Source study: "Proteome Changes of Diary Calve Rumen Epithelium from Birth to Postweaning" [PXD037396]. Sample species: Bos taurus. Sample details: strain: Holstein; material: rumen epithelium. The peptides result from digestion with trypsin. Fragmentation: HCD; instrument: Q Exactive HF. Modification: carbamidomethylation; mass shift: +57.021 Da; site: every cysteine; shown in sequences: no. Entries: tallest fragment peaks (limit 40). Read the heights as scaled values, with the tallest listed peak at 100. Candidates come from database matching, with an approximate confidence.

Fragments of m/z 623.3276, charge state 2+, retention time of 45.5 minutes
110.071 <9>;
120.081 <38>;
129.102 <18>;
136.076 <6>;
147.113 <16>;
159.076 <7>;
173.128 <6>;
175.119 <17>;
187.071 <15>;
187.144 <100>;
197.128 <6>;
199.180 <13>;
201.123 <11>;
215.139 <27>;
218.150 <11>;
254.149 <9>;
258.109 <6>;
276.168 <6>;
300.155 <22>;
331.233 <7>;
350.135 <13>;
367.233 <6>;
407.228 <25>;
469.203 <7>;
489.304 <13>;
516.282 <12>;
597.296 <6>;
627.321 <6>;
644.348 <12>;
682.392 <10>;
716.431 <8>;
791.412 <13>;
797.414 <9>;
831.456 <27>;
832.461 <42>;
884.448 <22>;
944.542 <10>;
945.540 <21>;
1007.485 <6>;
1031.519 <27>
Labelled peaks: 120.081 -> immonium F, 129.102 -> y1-H2O, 136.076 -> immonium Y, 147.113 -> y1, 187.144 -> a2, 197.128 -> b2-H2O, 215.139 -> b2, 276.168 -> int. FK, 350.135 -> int. FSD, 407.228 -> y3, 682.392 -> y5, 797.414 -> y6, 884.448 -> y7, 1031.519 -> y8
Candidate peptides:
* TLFSDFKPYK [confident, 99%]
PTMs: none
Chemical formula: C61H88N12O16
Calculated monoisotopic mass: 1244.6441 Da
Share of listed intensity explained: 50%
Cleavages seen: 6 of 9
Protein's organism: Bos taurus
Precursor neutral mass: 1244.641 Da
Termini: one end was not made by the enzyme